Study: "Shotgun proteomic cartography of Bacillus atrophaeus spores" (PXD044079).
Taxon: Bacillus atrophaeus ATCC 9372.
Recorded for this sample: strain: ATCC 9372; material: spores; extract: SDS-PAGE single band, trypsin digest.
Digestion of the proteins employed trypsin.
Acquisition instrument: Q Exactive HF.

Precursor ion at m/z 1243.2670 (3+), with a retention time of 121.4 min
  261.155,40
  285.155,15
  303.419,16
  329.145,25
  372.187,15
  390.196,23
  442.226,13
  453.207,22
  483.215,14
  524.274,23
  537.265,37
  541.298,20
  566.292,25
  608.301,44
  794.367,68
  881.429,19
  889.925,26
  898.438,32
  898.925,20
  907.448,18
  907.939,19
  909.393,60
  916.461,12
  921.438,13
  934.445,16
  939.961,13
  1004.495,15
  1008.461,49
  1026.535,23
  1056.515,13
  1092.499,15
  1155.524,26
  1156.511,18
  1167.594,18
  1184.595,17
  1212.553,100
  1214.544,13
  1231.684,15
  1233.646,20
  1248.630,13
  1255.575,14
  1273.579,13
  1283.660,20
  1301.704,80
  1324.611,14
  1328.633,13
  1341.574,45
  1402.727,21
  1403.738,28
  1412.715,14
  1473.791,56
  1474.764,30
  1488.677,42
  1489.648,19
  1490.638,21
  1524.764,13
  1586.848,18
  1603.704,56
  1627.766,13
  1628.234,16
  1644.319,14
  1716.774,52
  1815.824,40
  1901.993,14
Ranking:
#1 QAELVVKEEGTVEEGNTVVLDFEGFVDGEAFEGGK, very strong
Elemental formula: C164H251N39O60 | Cleavages seen: 22 of 34 | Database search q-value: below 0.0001 | Species: Bacillus atrophaeus | Precursor neutral mass: 3726.779 Da
Fragment matches:
y3: 261.155
b3: 329.145
y4-H2O: 372.187
y4: 390.196
b4: 442.226
b5-NH3: 524.274
y5: 537.265
b5: 541.298
y6: 608.301
y8: 794.367
b17-H2O 2+: 898.438
b17-NH3 2+: 898.925
b17 2+: 907.448
y9: 909.393
y10: 1008.461
b9: 1026.535
y20-H2O 2+: 1056.515
y11: 1155.524
b11-NH3: 1167.594
b11: 1184.595
y12: 1212.553
y23-NH3 2+: 1214.544
b12: 1283.660
y13: 1341.574
b13: 1412.715
y14: 1488.677
b14-NH3: 1524.764
y15: 1603.704
y16: 1716.774
y17: 1815.824